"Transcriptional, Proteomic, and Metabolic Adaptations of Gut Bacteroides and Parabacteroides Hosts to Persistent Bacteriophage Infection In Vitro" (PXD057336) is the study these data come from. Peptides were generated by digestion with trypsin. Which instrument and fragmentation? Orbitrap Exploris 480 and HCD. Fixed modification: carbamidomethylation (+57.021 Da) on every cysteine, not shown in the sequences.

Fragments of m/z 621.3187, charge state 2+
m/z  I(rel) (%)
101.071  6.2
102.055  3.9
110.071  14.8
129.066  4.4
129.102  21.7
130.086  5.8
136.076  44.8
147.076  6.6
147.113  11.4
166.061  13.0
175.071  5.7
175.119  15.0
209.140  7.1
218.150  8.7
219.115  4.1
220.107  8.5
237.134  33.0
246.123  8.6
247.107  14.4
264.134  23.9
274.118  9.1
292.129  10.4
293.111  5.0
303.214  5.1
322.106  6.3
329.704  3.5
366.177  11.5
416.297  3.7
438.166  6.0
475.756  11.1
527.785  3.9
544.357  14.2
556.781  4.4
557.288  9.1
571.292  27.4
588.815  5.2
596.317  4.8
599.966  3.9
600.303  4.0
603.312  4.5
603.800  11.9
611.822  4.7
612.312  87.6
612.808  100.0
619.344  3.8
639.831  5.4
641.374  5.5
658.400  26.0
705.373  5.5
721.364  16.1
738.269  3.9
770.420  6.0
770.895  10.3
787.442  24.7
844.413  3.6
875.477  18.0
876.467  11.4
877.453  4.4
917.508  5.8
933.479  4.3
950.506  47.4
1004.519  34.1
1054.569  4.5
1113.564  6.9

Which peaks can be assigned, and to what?
y1 +R 175.119; y2 +K 303.214; y3 +L 416.297; y5 +GA 544.357; y6 +N 658.400; y6²⁺ 329.704; y7 +E 787.442; y8 +Y 950.506; y8²⁺ 475.756; y9 +Y 1113.564; y9²⁺ 557.288; b2 +QY 292.129; y6-NH3 641.374; y7-NH3 770.420; y8-NH3 933.479; b2-H2O 274.118; b3-NH3 438.166; b6-NH3 738.269; a1 101.071; a2 264.134; p-H2O²⁺ 612.312; p-NH3²⁺ 612.808; internal GA 129.066; internal YE 293.111; imm(E) 102.055; imm(Y) 136.076

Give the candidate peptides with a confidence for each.
* QYYENGALKR (99%)

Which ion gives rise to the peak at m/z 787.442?
The peak at m/z 787.442 belongs to y7, i.e. the last 7 residues (ENGALKR), charge 1+.

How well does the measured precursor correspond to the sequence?
Compared with the calculated m/z (621.3173), the error amounts to +2.3 ppm.

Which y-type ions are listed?
y1, y2, y3, y5, y6, y7, y8 and y9.